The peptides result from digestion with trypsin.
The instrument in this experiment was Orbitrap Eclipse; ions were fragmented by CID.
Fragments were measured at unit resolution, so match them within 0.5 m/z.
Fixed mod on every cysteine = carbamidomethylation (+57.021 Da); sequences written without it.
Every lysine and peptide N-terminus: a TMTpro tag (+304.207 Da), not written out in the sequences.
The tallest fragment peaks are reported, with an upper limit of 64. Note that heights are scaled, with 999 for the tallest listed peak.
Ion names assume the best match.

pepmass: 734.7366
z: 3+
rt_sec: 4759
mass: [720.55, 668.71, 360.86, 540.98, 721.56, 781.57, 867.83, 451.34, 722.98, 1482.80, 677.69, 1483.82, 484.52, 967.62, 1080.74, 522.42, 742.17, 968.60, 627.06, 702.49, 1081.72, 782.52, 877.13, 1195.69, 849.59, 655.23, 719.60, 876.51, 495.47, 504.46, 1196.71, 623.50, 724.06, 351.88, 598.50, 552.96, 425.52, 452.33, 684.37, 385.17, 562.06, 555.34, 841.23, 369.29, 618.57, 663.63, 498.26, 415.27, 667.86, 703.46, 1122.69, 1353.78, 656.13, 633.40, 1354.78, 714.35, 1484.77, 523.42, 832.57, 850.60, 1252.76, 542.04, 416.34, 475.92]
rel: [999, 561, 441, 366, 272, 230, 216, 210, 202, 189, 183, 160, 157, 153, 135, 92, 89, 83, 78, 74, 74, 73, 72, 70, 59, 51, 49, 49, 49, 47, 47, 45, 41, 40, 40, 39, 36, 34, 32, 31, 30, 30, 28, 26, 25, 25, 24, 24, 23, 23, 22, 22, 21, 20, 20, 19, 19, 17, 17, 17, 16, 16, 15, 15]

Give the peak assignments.
360.86 (y4(2+)), 425.52 (y5(2+)), 451.34 (y1), 452.33 (y1 isotope), 484.52 (b5(2+)), 495.47 (y7-18(2+)), 522.42 (y2), 523.42 (y2 isotope), 540.98 (b6(2+)), 552.96 (y8-18(2+)), 562.06 (y8(2+)), 598.50 (b7(2+)), 623.50 (y3), 627.06 (b8(2+)), 668.71 (b9-18(2+)), 677.69 (b9(2+)), 720.55 (y4), 721.56 (y4 isotope), 742.17 (b10(2+)), 781.57 (b4), 782.52 (b4 isotope), 867.83 (b13-18(2+)), 876.51 (b13(2+)), 967.62 (b5), 968.60 (b5 isotope), 1080.74 (b6), 1081.72 (b6 isotope), 1122.69 (y8), 1195.69 (b7), 1196.71 (b7 isotope), 1252.76 (b8), 1353.78 (b9), 1354.78 (b9 isotope), 1482.80 (b10), 1483.82 (b10 isotope)

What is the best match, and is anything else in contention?
AEYIWIDGTEPTAK, probability 99%

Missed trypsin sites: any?
No missed cleavages.

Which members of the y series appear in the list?
y1, y2, y3, y4, y5 and y8.